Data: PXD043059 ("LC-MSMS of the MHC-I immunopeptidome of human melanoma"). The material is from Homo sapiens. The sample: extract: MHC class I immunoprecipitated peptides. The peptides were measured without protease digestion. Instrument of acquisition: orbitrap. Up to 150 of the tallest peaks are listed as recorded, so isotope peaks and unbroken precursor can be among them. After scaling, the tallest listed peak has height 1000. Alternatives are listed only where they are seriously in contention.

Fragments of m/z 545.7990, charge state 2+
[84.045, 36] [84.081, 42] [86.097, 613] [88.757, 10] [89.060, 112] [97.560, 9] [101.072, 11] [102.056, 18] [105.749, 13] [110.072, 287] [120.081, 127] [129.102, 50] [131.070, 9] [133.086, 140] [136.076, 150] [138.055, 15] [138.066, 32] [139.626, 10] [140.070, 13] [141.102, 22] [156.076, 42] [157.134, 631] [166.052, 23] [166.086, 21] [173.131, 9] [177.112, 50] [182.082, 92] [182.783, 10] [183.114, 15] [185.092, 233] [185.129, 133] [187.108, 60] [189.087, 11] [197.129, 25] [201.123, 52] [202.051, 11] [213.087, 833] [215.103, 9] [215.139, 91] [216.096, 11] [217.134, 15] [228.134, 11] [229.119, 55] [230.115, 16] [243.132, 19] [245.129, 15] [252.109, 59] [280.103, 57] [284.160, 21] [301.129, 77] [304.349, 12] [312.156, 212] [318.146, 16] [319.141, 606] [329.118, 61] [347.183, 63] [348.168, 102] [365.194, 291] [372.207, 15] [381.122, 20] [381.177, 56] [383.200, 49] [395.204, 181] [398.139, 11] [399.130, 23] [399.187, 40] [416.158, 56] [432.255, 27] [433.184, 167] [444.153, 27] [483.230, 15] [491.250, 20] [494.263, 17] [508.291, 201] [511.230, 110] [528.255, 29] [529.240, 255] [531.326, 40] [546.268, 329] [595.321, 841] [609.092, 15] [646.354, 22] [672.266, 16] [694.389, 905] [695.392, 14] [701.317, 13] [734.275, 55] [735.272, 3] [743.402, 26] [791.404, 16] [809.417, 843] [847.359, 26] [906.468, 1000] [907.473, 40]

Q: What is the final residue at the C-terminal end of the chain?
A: Tyrosine, Y.

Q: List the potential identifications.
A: {"ALPDVSLGRY": 0.99}

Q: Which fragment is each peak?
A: 906.468: y8; 694.389: y6; 809.417: y7; 595.321: y5; 213.087: PD internal; 157.134: a2; 86.097: L/I immonium; 185.092: PD-CO internal; 312.156: PDV internal; 508.291: y4; 395.204: y3; 136.076: Y immonium; 185.129: b2; 182.082: y1; 187.108: VS internal; 201.123: SL internal; 907.473: y8 iso1; 399.187: PDVS internal; 791.404: y7-H2O; 183.114: SL-H2O internal; 695.392: y6 iso1; 215.103: DV internal; 173.131: SL-CO internal

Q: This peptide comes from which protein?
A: Mucolipin-1 (MCOLN1, Q9GZU1), residues 138 to 147.

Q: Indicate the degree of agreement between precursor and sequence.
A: The expected m/z is 545.7982, making the error +1.5 ppm.